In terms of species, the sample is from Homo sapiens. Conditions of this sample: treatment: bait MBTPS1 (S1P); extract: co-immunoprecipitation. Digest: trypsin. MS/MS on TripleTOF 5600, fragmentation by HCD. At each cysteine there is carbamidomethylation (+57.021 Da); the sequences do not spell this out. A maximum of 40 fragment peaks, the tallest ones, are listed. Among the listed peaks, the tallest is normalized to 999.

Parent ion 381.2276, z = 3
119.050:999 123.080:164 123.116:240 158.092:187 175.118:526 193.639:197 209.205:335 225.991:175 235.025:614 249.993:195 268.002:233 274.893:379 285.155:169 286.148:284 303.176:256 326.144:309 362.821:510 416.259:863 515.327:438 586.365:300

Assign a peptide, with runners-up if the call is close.
VNAGTLAVLQR (confidence 99%)

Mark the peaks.
y(3) 416.259, y(1) 175.118, y(4) 515.327, y(5) 586.365, y(2)-NH3 286.148, y(2) 303.176, y(1)-NH3 158.092, b(3) 285.155

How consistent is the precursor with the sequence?
Calculation gives m/z 381.2278, hence an error of -0.5 ppm.